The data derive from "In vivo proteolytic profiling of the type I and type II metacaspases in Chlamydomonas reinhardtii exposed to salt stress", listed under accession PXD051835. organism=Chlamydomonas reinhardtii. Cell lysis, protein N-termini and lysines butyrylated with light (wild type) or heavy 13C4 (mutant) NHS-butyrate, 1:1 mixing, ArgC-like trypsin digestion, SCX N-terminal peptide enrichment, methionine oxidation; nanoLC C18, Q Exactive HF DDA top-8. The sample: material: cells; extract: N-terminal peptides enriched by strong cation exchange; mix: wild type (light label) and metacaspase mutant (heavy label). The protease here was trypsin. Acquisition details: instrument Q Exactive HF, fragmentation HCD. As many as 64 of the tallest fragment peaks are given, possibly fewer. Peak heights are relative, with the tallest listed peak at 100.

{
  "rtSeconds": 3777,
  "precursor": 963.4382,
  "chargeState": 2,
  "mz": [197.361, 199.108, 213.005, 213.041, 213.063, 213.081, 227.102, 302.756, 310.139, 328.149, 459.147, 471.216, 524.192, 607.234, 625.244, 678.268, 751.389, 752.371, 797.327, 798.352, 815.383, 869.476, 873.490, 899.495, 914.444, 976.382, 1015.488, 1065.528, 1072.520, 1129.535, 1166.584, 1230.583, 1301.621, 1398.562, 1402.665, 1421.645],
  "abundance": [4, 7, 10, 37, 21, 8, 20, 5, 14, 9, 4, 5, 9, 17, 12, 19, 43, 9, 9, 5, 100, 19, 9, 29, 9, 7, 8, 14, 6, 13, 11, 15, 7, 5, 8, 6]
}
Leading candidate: [-17.0265]-QGEPETATGGTVPGRGPM[+15.9949]QG [0.90]
Modifications: cyclisation to pyroglutamate on the N-terminus and oxidation on M18
Chemical formula: C78H124N24O31S
Cleavages seen: 9 of 19
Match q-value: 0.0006
Protein: Mce/MlaD domain-containing protein (CHLRE_09g395028v5, A0A2K3DEI5)
Residues: 409-428
Identified fragments:
| m/z | ion |
|---|---|
| 815.38 | y8 |
| 227.10 | int(EP) |
| 678.27 | b7-H2O |
| 607.23 | b6-H2O |
| 1230.58 | y13 |
| 310.14 | int(PET-H2O) |
| 1129.54 | y12 |
| 625.24 | b6 |
| 1166.58 | y13-CH4SO |
| 914.44 | y9 |
| 328.15 | int(PET) |
| 797.33 | b8 |
| 524.19 | b5 |
| 1015.49 | y10 |
| 1402.67 | y15 |
| 1301.62 | y14 |
| 199.11 | int(EP-CO) |
| 1421.65 | b15 |
| 1072.52 | y11 |
| 798.35 | y8-NH3 |